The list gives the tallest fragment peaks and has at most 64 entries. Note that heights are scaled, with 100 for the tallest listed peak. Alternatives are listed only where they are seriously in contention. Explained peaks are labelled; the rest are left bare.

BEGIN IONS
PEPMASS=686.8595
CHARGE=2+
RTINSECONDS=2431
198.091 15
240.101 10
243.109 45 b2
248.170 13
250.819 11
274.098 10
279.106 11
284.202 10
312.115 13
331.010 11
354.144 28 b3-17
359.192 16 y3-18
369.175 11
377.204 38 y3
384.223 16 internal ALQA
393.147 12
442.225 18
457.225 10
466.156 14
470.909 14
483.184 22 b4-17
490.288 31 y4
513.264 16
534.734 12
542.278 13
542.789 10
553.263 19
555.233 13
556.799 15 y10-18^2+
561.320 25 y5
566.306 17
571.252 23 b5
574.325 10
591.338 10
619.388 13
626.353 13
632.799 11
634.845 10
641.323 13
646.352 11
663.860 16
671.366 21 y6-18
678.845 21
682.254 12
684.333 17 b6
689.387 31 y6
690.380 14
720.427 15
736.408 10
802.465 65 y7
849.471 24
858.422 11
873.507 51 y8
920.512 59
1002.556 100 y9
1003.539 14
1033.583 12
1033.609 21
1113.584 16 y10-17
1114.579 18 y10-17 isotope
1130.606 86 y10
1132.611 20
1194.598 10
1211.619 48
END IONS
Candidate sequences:
- (+57.02)-NAQEALQAIETK: 55%
- another sequence or form: 45%
Observed mass: 1371.704 Da

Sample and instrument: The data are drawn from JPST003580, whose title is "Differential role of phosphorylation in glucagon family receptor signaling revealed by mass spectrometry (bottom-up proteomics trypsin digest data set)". Sampled organism(s): Homo sapiens. Digestion: trypsin.